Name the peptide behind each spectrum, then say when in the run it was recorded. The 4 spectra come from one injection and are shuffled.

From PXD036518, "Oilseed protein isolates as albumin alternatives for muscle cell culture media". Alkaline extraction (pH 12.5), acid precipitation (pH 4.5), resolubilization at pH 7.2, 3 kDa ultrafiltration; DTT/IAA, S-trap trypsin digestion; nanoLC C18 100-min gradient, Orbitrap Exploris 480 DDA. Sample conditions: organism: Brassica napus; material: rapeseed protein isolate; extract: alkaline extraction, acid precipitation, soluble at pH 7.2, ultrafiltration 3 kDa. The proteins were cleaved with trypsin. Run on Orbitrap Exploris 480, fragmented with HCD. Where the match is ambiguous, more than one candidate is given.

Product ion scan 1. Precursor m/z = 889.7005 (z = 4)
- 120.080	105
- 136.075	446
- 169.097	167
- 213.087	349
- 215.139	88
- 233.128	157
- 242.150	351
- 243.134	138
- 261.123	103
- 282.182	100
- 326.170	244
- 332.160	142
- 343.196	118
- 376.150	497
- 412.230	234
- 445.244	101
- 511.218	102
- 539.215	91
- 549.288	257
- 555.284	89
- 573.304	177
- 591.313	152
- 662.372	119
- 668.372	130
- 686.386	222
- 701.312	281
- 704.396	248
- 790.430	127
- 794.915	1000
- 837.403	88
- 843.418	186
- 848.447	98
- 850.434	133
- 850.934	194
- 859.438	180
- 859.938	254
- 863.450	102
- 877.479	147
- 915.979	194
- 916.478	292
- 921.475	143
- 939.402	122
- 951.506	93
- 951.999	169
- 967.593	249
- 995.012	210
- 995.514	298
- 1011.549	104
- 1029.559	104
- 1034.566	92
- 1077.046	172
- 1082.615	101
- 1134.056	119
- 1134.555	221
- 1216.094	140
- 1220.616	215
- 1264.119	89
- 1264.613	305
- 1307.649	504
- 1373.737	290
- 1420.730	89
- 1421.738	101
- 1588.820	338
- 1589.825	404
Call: IQTFTLPDLPYDYSALEPAISGEIMQIHHQK (confident, 99%)
Assignments: 412.230 [y(3)]; 549.288 [y(4)]; 662.372 [y(5)]; 790.430 [y(6)]; 921.475 [y(7)]; 1034.566 [y(8)]; 1220.616 [y(10)]; 1307.649 [y(11)]; 1420.730 [y(12)]; 1588.820 [y(14)]; 794.915 [y(14)^2+]; 859.438 [y(15)^2+]; 915.979 [y(16)^2+]; 951.506 [y(17)^2+]; 995.012 [y(18)^2+]; 1134.056 [y(20)^2+]; 1264.119 [y(22)^2+]; 242.150 [b(2)]; 343.196 [b(3)]; 591.313 [b(5)]; 704.396 [b(6)]; 916.478 [b(8)]; 1029.559 [b(9)]; 850.434 [y(15)-H2O^2+]; 326.170 [b(3)-NH3]; 686.386 [b(6)-H2O]; 1011.549 [b(9)-H2O]; 169.097 [int PA]; 213.087 [int PD]; 215.139 [int TL]; 233.128 [int PY-CO]; 243.134 [int LE]; 261.123 [int PY]; 282.182 [int PAI]; 376.150 [int PYD]; 539.215 [int PYDY]; 701.312 [int PDLPYD]; 120.080 [immonium F]; 136.075 [immonium Y]; 850.934 [y(15)-H2O^2+ M+1]; 859.938 [y(15)^2+ M+1]; 951.999 [y(17)^2+ M+1]; 995.514 [y(18)^2+ M+1]; 1134.555 [y(20)^2+ M+1]; 1421.738 [y(12) M+1]; 1589.825 [y(14) M+1]
Retention time: 64.0 min

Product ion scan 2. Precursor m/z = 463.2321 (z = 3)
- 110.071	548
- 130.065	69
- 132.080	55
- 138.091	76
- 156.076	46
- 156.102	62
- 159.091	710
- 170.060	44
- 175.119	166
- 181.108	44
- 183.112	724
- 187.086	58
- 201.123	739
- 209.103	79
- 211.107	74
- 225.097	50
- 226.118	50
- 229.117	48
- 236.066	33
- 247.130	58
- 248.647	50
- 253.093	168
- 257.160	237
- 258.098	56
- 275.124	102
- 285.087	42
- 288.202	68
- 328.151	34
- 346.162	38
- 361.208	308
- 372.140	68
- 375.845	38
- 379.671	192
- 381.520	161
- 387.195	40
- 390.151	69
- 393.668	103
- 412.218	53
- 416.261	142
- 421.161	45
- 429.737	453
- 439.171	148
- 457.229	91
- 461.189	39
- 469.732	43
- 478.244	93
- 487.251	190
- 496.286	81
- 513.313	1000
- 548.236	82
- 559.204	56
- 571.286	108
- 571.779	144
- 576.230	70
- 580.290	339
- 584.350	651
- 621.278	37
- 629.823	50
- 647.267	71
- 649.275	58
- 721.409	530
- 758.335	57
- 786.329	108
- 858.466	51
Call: EVWDHHAPQLR (confident, 99%)
Assignments: 175.119 [y(1)]; 288.202 [y(2)]; 416.261 [y(3)]; 513.313 [y(4)]; 257.160 [y(4)^2+]; 584.350 [y(5)]; 721.409 [y(6)]; 361.208 [y(6)^2+]; 858.466 [y(7)]; 429.737 [y(7)^2+]; 487.251 [y(8)^2+]; 580.290 [y(9)^2+]; 387.195 [y(9)^3+]; 629.823 [y(10)^2+]; 229.117 [b(2)]; 496.286 [y(4)-NH3]; 248.647 [y(4)-NH3^2+]; 478.244 [y(8)-H2O^2+]; 571.286 [y(9)-H2O^2+]; 571.779 [y(9)-NH3^2+]; 211.107 [b(2)-H2O]; 649.275 [b(5)-H2O]; 786.329 [b(6)-H2O]; 393.668 [b(6)-H2O^2+]; 201.123 [a(2)]; 457.229 [precursor-H2O^3+]; 181.108 [int HA-CO]; 209.103 [int HA]; 225.097 [int DH-CO]; 226.118 [int PQ]; 247.130 [int HH-CO]; 253.093 [int DH]; 275.124 [int HH]; 346.162 [int HHA]; 390.151 [int DHH]; 439.171 [int WDH]; 461.189 [int DHHA]; 576.230 [int WDHH]; 110.071 [immonium H]; 159.091 [immonium W]
Retention time: 38.1 min

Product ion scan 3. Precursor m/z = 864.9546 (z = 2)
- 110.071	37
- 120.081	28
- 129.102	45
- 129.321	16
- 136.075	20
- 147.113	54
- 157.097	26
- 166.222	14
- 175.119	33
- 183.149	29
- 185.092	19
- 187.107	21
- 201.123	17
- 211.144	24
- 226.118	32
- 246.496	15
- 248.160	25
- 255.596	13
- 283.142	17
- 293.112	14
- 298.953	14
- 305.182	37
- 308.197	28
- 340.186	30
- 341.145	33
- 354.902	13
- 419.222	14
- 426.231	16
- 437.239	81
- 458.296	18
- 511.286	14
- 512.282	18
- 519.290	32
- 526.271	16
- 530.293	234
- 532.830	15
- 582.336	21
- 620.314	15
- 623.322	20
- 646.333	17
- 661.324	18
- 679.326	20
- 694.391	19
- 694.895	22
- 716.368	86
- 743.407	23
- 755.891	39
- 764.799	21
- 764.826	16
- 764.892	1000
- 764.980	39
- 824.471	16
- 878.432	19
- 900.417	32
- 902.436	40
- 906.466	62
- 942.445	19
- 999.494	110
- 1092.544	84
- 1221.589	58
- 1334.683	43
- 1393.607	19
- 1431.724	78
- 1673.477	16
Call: ISPPLEWYNVPQGTK (confident, 99%)
Assignments: 147.113 [y(1)]; 248.160 [y(2)]; 305.182 [y(3)]; 530.293 [y(5)]; 743.407 [y(7)]; 906.466 [y(8)]; 1092.544 [y(9)]; 1221.589 [y(10)]; 1334.683 [y(11)]; 1431.724 [y(12)]; 716.368 [y(12)^2+]; 764.892 [y(13)^2+]; 201.123 [b(2)]; 129.102 [y(1)-H2O]; 512.282 [y(5)-H2O]; 755.891 [y(13)-H2O^2+]; 157.097 [int SP-CO]; 183.149 [int PL-CO]; 185.092 [int SP]; 211.144 [int PL]; 226.118 [int PQ]; 283.142 [int PQG]; 308.197 [int PPL]; 340.186 [int PLE]; 437.239 [int PPLE]; 623.322 [int PPLEW]; 136.075 [immonium Y]
Retention time: 53.8 min

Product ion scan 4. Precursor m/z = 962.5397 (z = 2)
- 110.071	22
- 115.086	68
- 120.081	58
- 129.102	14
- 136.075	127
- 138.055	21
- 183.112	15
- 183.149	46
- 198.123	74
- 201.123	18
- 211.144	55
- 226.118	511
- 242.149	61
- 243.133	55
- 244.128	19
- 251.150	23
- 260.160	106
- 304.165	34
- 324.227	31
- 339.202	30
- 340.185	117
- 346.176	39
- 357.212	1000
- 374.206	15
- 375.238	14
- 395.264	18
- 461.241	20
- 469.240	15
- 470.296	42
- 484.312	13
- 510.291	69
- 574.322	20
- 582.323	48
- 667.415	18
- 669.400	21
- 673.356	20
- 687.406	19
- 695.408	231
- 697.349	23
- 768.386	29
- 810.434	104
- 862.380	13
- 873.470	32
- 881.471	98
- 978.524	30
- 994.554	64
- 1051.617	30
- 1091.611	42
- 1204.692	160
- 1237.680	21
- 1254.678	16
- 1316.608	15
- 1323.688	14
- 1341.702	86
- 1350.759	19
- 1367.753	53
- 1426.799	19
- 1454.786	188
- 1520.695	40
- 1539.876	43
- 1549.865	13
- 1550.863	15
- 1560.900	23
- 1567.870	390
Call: VTYPIIADPNKEIIPQL (confident, 99%)
Assignments: 260.160 [y(2)]; 357.212 [y(3)]; 470.296 [y(4)]; 1051.617 [y(9)]; 1237.680 [y(11)]; 1350.759 [y(12)]; 1560.900 [y(14)]; 201.123 [b(2)]; 461.241 [b(4)]; 574.322 [b(5)]; 687.406 [b(6)]; 873.470 [b(8)]; 1341.702 [b(12)]; 1454.786 [b(13)]; 1567.870 [b(14)]; 242.149 [y(2)-H2O]; 243.133 [y(2)-NH3]; 339.202 [y(3)-H2O]; 340.185 [y(3)-NH3]; 183.112 [b(2)-H2O]; 346.176 [b(3)-H2O]; 669.400 [b(6)-H2O]; 1323.688 [b(12)-H2O]; 1549.865 [b(14)-H2O]; 1426.799 [a(13)]; 1539.876 [a(14)]; 183.149 [int PI-CO]; 198.123 [int PQ-CO]; 211.144 [int PI]; 226.118 [int PQ]; 324.227 [int PII]; 374.206 [int YPI]; 395.264 [int PIIA]; 469.240 [int PNKE]; 484.312 [int KEII]; 510.291 [int PIIAD]; 582.323 [int PNKEI]; 695.408 [int PNKEII]; 136.075 [immonium Y]; 1550.863 [b(14)-H2O M+1]
Retention time: 61.9 min